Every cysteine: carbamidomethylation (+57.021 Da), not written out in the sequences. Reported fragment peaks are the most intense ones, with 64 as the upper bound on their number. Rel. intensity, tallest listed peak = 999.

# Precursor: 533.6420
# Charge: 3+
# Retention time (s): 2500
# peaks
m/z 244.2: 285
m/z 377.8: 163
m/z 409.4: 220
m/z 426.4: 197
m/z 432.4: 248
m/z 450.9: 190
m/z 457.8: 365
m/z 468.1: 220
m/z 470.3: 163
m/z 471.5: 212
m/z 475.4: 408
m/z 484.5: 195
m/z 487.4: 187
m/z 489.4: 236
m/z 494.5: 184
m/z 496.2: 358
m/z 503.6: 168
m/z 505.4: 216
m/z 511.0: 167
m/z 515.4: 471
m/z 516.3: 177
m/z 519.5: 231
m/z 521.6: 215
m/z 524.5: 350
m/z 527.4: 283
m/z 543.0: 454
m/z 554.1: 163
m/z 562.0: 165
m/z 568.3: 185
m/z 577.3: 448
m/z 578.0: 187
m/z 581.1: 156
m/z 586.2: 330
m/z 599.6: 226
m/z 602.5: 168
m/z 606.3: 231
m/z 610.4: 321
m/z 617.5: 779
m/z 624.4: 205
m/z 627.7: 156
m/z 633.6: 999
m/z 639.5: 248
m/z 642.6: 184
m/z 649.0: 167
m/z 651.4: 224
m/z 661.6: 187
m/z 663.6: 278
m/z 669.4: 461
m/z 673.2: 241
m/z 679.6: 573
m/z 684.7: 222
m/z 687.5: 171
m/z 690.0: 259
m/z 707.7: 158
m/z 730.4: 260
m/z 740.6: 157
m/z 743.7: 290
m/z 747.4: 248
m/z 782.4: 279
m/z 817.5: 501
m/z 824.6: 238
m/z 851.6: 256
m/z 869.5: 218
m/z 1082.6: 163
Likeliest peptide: IKGESPGLSIGDVAKK (0.99)
Mods: none
Elemental formula: C70H123N19O23
Monoisotopic mass: 1597.9039 Da
Intensity explained: 34%
Protein's organism: Pogona vitticeps
Observed mass: 1597.904 Da
Order taken from the database: G3-E4, G11-V13, A14-K16
Peak identities:
  409.4 y8 2+
  426.4 b9-H2O 2+
  494.5 y10 2+
  496.2 y15 3+
  515.4 b5
  516.3 b5 isotope
  543.0 y11 2+
  586.2 y12 2+
  617.5 y6
  627.7 b13 2+
  669.4 b7
  679.6 y14 2+
  730.4 y7
  743.7 y15 2+
  782.4 b8
  817.5 y8
  869.5 b9

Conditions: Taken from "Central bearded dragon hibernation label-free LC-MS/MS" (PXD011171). The sample under study is from Pogona vitticeps. Protein cleavage by trypsin. Acquired on Orbitrap Fusion Lumos. Fragments were measured at unit resolution, so match them within 0.5 m/z.